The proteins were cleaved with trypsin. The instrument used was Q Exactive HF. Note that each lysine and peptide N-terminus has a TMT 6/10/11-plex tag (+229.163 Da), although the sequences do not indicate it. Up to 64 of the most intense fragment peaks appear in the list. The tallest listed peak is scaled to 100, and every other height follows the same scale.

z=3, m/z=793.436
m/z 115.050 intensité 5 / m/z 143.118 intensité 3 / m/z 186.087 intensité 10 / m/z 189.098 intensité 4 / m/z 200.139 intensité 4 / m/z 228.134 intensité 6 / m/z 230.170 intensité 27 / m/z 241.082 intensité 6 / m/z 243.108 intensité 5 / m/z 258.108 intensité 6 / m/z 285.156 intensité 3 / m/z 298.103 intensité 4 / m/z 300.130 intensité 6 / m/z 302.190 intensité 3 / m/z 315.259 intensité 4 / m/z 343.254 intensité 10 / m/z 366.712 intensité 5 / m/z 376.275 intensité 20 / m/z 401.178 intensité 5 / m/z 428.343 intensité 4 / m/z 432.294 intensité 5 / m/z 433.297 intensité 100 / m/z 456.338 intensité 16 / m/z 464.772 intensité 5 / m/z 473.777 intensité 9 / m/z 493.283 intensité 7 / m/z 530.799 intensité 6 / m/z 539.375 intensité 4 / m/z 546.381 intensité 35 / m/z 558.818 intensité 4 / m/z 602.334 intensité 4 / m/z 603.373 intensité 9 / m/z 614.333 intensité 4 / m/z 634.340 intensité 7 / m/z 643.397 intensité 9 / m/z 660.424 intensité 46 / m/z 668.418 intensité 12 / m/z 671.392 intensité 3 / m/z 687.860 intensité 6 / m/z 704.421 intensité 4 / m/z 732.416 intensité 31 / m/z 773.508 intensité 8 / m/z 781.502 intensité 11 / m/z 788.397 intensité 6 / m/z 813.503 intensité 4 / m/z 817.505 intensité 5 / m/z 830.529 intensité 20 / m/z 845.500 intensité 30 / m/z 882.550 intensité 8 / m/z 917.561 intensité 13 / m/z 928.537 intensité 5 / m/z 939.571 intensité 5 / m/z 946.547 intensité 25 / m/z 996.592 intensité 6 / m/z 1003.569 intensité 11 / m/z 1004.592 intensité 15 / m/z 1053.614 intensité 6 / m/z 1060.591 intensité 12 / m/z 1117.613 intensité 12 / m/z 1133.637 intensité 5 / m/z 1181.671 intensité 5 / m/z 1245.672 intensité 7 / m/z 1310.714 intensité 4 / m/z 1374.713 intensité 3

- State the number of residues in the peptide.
  19 amino acid residues.

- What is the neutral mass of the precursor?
  Evaluating 3 × (m/z − 1.00728) gives 2377.286 Da.

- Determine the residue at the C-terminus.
  Lysine [K].

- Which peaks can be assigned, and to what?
  376.28 y1 +K, 433.30 y2 +G, 546.38 y3 +L, 660.42 y4 +N, 773.51 y5 +L, 830.53 y6 +G, 917.56 y7 +S, 1004.59 y8 +S, 1133.64 y9 +E, 343.25 b1 +L, 456.34 b2 +I, 603.37 b3 +M[+15.9949], 732.42 b4 +E, 845.50 b5 +L, 946.55 b6 +T, 1003.57 b7 +G, 1060.59 b8 +G, 1117.61 b9 +G, 1245.67 b10 +Q, 1374.71 b11 +E, 643.40 y4-17, 813.50 y6-17, 539.38 b3-64, 668.42 b4-64, 781.50 b5-64, 882.55 b6-64, 928.54 b6-18, 939.57 b7-64, 996.59 b8-64, 1053.61 b9-64, 1181.67 b10-64, 1310.71 b11-64, 315.26 a1, 428.34 a2, 704.42 a4, 817.51 a5, 115.05 internal GG, 186.09 internal GQ, 200.14 internal LN-28, 228.13 internal LN, 243.11 internal GGQ, 258.11 internal QE, 285.16 internal GLN, 300.13 internal GGGQ, 230.17 whole tag

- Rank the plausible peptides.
  LIM[+15.9949]ELTGGGQESSGLNLGK
Chance of being right: 0.99
Other candidates: none